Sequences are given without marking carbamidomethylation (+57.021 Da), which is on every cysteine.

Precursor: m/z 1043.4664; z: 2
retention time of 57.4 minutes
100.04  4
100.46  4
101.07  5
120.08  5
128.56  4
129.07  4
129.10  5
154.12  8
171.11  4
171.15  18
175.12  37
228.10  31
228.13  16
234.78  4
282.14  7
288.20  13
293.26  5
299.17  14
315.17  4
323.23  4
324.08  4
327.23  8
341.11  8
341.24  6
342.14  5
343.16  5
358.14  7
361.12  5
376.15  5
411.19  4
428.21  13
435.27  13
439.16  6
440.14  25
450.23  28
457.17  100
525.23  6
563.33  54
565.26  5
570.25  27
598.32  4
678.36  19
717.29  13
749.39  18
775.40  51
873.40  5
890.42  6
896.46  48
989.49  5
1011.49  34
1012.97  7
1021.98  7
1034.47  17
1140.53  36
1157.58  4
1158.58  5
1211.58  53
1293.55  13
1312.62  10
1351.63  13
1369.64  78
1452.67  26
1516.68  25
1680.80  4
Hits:
* (ac)-GQNDLM(ox)GTAEDFADQFLR 0.99
PTMs: acetylation on the N-terminus and oxidation on M6; Molecular formula: C88H132N24O33S; Theoretical neutral mass: 2084.9109 Da; Error: +3.5 ppm; Share of listed intensity explained: 70%; Backbone bonds with an ion: 17 of 17; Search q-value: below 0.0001; Protein match: Surfeit locus protein 4 (Surf4, Q64310); Position in protein: 2-19; Organism: Mus musculus; Residues the ladder does not order: none
Annotated peaks: 175.12 y1, 288.20 y2, 435.27 y3, 563.33 y4, 678.36 y5, 749.39 y6, 896.46 y7, 1011.49 y8, 1140.53 y9, 1211.58 y10, 1312.62 y11, 1369.64 y12, 1516.68 y13, 100.04 b1, 228.10 b2, 342.14 b3, 457.17 b4, 570.25 b5, 717.29 b6, 1351.63 y12-H2O, 1452.67 y13-CH4SO, 1680.80 y15-CH4SO, 439.16 b4-H2O, 440.14 b4-NH3, 343.16 internal NDL, 358.14 internal QND, 376.15 internal DLM(ox), 101.07 Imm-Q, 120.08 Imm-F

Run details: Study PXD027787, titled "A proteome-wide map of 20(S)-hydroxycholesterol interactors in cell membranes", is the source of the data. Species sampled: Mus musculus. Recorded for this sample: strain: NIH3T3; material: cell lysate; extract: biotinylated 20(S)-hydroxycholesterol probe pulldown. The peptides come from proteins digested with trypsin. Tandem mass spectra were obtained by HCD.